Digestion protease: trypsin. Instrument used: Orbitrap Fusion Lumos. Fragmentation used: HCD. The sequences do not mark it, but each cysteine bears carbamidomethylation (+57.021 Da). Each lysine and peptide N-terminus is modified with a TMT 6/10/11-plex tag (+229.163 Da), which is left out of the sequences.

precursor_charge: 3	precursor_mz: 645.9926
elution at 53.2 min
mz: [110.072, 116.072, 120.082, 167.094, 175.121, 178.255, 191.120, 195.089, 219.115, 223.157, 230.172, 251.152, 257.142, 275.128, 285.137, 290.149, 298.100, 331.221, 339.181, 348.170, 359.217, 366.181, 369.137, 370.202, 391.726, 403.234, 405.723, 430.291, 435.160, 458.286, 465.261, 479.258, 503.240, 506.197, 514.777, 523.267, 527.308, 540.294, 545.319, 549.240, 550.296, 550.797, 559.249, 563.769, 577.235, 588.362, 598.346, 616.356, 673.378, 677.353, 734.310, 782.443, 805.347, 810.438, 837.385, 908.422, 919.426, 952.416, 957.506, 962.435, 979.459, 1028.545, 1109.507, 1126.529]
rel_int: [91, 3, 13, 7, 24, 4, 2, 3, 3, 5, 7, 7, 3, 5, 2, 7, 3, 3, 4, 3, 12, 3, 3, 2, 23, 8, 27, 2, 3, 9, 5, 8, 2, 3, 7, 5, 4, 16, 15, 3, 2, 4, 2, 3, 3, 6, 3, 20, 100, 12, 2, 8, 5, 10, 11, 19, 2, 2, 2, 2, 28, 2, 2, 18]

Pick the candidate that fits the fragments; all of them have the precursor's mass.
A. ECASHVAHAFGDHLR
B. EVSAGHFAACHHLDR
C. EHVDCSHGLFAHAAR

The answer is B, EVSAGHFAACHHLDR. How many b and y ions does each candidate match? 3 for A, 23 for B and 2 for C.

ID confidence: 0.99
Annotated peaks: 175.12 (y1); 290.15 (y2); 403.23 (y3); 540.29 (y4); 677.35 (y5); 339.18 (y5++); 837.39 (y6); 908.42 (y7); 979.46 (y8); 1126.53 (y9); 563.77 (y9++); 359.22 (b1); 458.29 (b2); 545.32 (b3); 616.36 (b4); 673.38 (b5); 810.44 (b6); 405.72 (b6++); 957.51 (b7); 479.26 (b7++); 1028.55 (b8); 514.78 (b8++); 550.30 (b9++); 523.27 (y4-NH3); 962.44 (y8-NH3); 1109.51 (y9-NH3); 527.31 (b3-H2O); 598.35 (b4-H2O); 331.22 (a1); 430.29 (a2); 588.36 (a4); 782.44 (a6); 167.09 (int GH-CO); 191.12 (int FA-CO); 195.09 (int GH); 219.12 (int FA); 223.16 (int HL-CO); 251.15 (int HL); 257.14 (int HF-CO); 275.13 (int HH); 285.14 (int HF); 298.10 (int CH); 366.18 (int HLD); 369.14 (int ACH); 435.16 (int CHH); 503.24 (int HHLD); 506.20 (int ACHH); 110.07 (H immonium); 120.08 (F immonium); 230.17 (whole tag)